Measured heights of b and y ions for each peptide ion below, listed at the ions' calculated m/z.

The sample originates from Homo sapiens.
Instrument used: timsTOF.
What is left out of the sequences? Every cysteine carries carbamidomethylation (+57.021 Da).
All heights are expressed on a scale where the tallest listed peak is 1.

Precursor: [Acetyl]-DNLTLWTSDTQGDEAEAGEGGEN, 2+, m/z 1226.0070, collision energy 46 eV
376.146|0.81 y4;
486.219|0.62 b4;
562.210|0.67 y6;
599.304|0.52 b5;
633.247|0.78 y7;
762.290|0.58 y8;
785.383|0.73 b6;
833.327|0.64 y9;
886.430|0.65 b7;
962.370|0.30 y10;
973.463|0.27 b8;
1077.397|0.27 y11;
1088.490|1.00 b9;
1134.418|0.52 y12;
1189.537|0.31 b10;
1262.477|0.43 y13;
1317.596|0.83 b11;
1363.524|0.39 y14;
1565.583|0.32 y16;
1618.687|0.77 b14;
1666.631|0.26 y17

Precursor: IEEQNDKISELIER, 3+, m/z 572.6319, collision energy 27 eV
243.134|0.74 b2;
304.162|0.52 y2;
417.246|0.72 y3;
430.248|0.72 y7++;
485.746|0.22 b8++;
529.262|0.22 b9++;
530.330|0.77 y4;
551.809|0.80 y9++;
593.783|0.95 b10++;
608.830|0.55 y10++;
614.278|0.52 b5;
650.325|0.50 b11++;
659.372|0.42 y5;
672.859|0.88 y11++;
737.381|1.00 y12++;
746.404|0.31 y6;
801.902|0.88 y13++;
857.400|0.53 b7;
859.488|0.87 y7;
970.484|0.25 b8;
987.583|0.32 y8;
1186.559|0.50 b10

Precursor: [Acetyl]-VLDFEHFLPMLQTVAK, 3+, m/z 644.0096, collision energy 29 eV
255.170|0.48 b2;
370.197|0.38 b3;
392.187|0.31 b6++;
444.255|0.94 y8++;
465.721|0.77 b7++;
500.797|0.59 y9++;
522.263|0.82 b8++;
546.325|0.52 y5;
642.860|0.36 y11++;
646.308|0.32 b5;
659.409|0.23 y6;
707.382|0.33 y12++;
783.367|0.13 b6;
790.449|0.22 y7;
838.429|1.00 y14++;
887.502|0.75 y8;
894.971|0.59 y15++;
930.436|0.32 b7;
1000.586|0.42 y9;
1043.520|0.24 b8;
1147.654|0.16 y10

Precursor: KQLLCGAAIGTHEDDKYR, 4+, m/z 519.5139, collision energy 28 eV
257.161|0.09 b2;
291.156|0.17 y4++;
322.183|0.18 b5++;
338.182|0.07 y2;
370.245|0.27 b3;
466.277|0.15 y3;
481.720|0.45 y7++;
483.329|0.13 b4;
532.244|0.19 y8++;
557.308|0.07 b11++;
560.755|1.00 y9++;
581.304|0.16 y4;
617.297|0.48 y10++;
643.360|0.06 b5;
652.815|0.41 y11++;
688.334|0.15 y12++;
696.331|0.17 y5;
700.381|0.09 b6;
716.844|0.18 y13++;
771.418|0.13 b7;
796.860|0.10 y14++;
825.374|0.21 y6;
842.455|0.06 b8;
962.433|0.13 y7;
1012.561|0.06 b10;
1063.480|0.10 y8;
1120.502|0.06 y9;
1304.623|0.09 y11

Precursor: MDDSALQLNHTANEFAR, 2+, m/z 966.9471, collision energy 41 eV
633.255|0.83 b6;
707.347|0.57 y6;
761.313|0.75 b7;
808.395|1.00 y7;
945.454|0.55 y8;
988.440|0.87 b9;
1059.497|0.70 y9;
1172.581|0.83 y10

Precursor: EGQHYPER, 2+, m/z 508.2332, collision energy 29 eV
401.214|1.00 y3;
452.189|0.27 b4;
564.278|0.56 y4;
615.252|0.27 b5;
701.337|0.34 y5;
829.395|0.23 y6;
841.348|0.21 b7

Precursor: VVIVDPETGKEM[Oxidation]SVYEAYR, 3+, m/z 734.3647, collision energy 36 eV
312.228|0.67 b3;
409.219|0.48 y3;
411.297|0.24 b4;
623.376|0.21 b6;
646.303|0.41 y10++;
701.325|0.44 y5;
701.350|0.35 b13++;
725.338|0.68 y12++;
789.859|0.59 y13++;
800.394|0.38 y6;
838.385|0.79 y14++;
887.426|0.35 y7;
895.899|0.43 y15++;
896.937|0.26 b16++;
945.433|1.00 y16++;
1001.975|0.57 y17++;
1034.461|0.19 y8;
1051.509|0.22 y18++;
1163.504|0.26 y9;
1449.668|0.18 y12

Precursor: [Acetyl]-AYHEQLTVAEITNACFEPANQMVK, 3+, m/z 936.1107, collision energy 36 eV
377.222|0.82 y3;
505.280|0.37 y4;
528.261|0.95 b9++;
592.783|0.43 b10++;
612.281|0.63 y10++;
619.323|0.36 y5;
649.325|0.25 b11++;
671.278|0.51 b5;
699.849|0.22 b12++;
755.345|0.39 y13++;
787.413|0.45 y7;
792.389|0.85 b14++;
876.408|0.47 y15++;
885.410|0.49 b7;
916.456|0.37 y8;
961.461|0.55 y17++;
984.479|0.17 b8;
1010.459|1.00 b17++;
1011.985|0.35 y18++;
1055.516|0.29 b9;
1063.524|0.35 y9;
1094.504|0.44 b19++;
1132.556|0.24 y20++;
1184.558|0.19 b10;
1223.555|0.29 y10;
1294.592|0.25 y11;
1297.642|0.37 b11;
1398.690|0.20 b12;
1509.682|0.20 y13

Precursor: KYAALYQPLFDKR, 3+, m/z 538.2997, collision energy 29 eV
292.166|0.24 b2;
303.214|0.69 y2;
363.203|0.14 b3;
388.227|0.23 y6++;
418.241|0.17 y3;
419.727|0.65 b7++;
533.788|0.43 y8++;
547.324|0.29 b5;
565.309|0.14 y4;
590.330|0.26 y9++;
625.848|0.15 y10++;
661.367|0.15 y11++;
678.393|0.40 y5;
710.387|0.76 b6;
742.898|0.26 y12++;
775.446|1.00 y6;
838.446|0.11 b7;
903.505|0.28 y7;
1066.568|0.22 y8;
1250.689|0.16 y10

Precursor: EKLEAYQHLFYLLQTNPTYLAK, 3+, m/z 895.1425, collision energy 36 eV
218.150|0.17 y2;
258.145|0.14 b2;
331.234|0.34 y3;
371.229|0.08 b3;
454.248|0.19 y8++;
494.297|0.13 y4;
500.248|0.23 b8++;
500.271|0.14 b4;
518.277|0.32 y9++;
556.790|0.46 b9++;
571.309|0.13 b5;
574.819|0.25 y10++;
595.345|0.08 y5;
630.325|0.33 b10++;
631.361|0.12 y11++;
692.398|0.92 y6;
711.856|0.51 b11++;
712.893|0.19 y12++;
734.372|0.09 b6;
768.398|0.26 b12++;
786.427|0.24 y13++;
806.441|0.54 y7;
824.940|1.00 b13++;
842.969|0.11 y14++;
862.430|0.12 b7;
888.970|0.44 b14++;
907.488|0.65 y8;
911.499|0.10 y15++;
939.493|0.34 b15++;
975.528|0.08 y16++;
996.515|0.60 b16++;
999.489|0.10 b8;
1035.547|0.19 y9;
1045.041|0.21 b17++;
1057.059|0.19 y17++;
1092.578|0.21 y18++;
1095.565|0.20 b18++;
1112.573|0.13 b9;
1148.631|0.10 y10;
1157.099|0.11 y19++;
1177.097|0.19 b19++;
1213.641|0.20 y20++;
1233.639|0.07 b20++;
1259.642|0.05 b10;
1261.715|0.06 y11;
1269.157|0.07 b21++;
1422.705|0.05 b11;
1424.778|0.07 y12;
1535.789|0.05 b12;
1571.847|0.04 y13;
1648.873|0.05 b13

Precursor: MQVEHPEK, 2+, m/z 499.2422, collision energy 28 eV
260.106|0.25 b2;
359.175|0.18 b3;
373.208|0.63 y3;
488.217|0.13 b4;
510.267|0.07 y4;
625.276|0.15 b5;
639.310|0.24 y5;
722.329|0.06 b6;
738.378|1.00 y6;
851.372|0.15 b7;
866.437|0.22 y7

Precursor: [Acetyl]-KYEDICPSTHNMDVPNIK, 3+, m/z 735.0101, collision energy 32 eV
334.176|0.42 b2;
471.293|0.14 y4;
534.269|1.00 y9++;
570.361|0.21 y5;
578.246|0.22 b4;
584.793|0.51 y10++;
637.280|0.26 b10++;
676.835|0.30 y12++;
685.388|0.31 y6;
691.330|0.15 b5;
694.301|0.37 b11++;
756.850|0.53 y13++;
816.428|0.33 y7;
817.335|0.33 b13++;
851.360|0.25 b6;
866.869|0.52 b14++;
870.906|0.61 y15++;
930.471|0.13 y8;
935.427|0.39 y16++;
1016.959|0.52 y17++;
1028.959|0.27 b17++;
1067.530|0.18 y9

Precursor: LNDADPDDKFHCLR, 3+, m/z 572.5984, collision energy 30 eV
343.161|0.48 b3;
430.732|0.19 y6++;
448.234|0.32 y3;
488.245|0.72 y7++;
529.225|0.29 b5;
545.759|0.38 y8++;
585.293|0.20 y4;
594.285|1.00 y9++;
626.278|0.25 b6;
651.798|0.57 y10++;
687.317|0.26 y11++;
732.361|0.12 y5;
744.830|0.60 y12++;
801.852|0.17 y13++;
860.456|0.58 y6;
1187.563|0.18 y9;
1302.590|0.23 y10

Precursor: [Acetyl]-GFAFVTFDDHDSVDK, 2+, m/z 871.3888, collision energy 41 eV
318.145|0.77 b3;
448.240|0.43 y4;
465.213|0.60 b4;
564.282|0.63 b5;
665.329|0.53 b6;
815.353|0.37 y7;
930.380|0.79 y8;
1077.448|0.69 y9;
1178.496|1.00 y10;
1179.510|0.56 b10;
1277.564|0.36 y11;
1424.633|0.61 y12;
1495.670|0.91 y13;
1595.665|0.48 b14